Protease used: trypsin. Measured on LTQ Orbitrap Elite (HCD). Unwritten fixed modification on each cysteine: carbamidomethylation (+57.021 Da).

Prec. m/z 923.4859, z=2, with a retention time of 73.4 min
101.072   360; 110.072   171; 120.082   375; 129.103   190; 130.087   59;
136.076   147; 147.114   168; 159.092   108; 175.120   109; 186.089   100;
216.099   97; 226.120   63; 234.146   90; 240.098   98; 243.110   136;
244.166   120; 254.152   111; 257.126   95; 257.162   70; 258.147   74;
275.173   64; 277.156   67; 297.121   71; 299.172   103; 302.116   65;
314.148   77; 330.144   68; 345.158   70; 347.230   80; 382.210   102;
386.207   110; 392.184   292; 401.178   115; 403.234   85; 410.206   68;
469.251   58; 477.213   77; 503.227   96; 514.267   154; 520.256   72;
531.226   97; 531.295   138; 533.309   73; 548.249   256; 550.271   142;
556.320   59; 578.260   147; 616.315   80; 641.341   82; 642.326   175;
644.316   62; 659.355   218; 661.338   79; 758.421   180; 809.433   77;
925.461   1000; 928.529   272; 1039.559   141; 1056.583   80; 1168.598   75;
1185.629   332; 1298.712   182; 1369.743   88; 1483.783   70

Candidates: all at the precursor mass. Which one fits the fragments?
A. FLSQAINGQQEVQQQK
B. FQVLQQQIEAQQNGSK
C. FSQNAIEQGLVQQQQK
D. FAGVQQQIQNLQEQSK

Choice C, FSQNAIEQGLVQQQQK. Matching b and y ions: 4 for A, 4 for B, 15 for C and 2 for D.

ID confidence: 99%
Annotated peaks:
- 147.114: y(1)
- 275.173: y(2)
- 403.234: y(3)
- 531.295: y(4)
- 659.355: y(5)
- 758.421: y(6)
- 928.529: y(8)
- 1056.583: y(9)
- 1185.629: y(10)
- 1298.712: y(11)
- 1369.743: y(12)
- 1483.783: y(13)
- 477.213: b(4)
- 548.249: b(5)
- 661.338: b(6)
- 129.103: y(1)-H2O
- 130.087: y(1)-NH3
- 257.162: y(2)-H2O
- 258.147: y(2)-NH3
- 386.207: y(3)-NH3
- 514.267: y(4)-NH3
- 642.326: y(5)-NH3
- 1039.559: y(9)-NH3
- 1168.598: y(10)-NH3
- 641.341: y(11)-NH3²⁺
- 345.158: b(3)-H2O
- 531.226: b(5)-NH3
- 644.316: b(6)-NH3
- 520.256: a(5)
- 186.089: int NA
- 216.099: int SQ
- 243.110: int QN
- 257.126: int QQ
- 299.172: int NAI
- 314.148: int QNA
- 330.144: int SQN
- 401.178: int SQNA
- 101.072: imm(Q)
- 120.082: imm(F)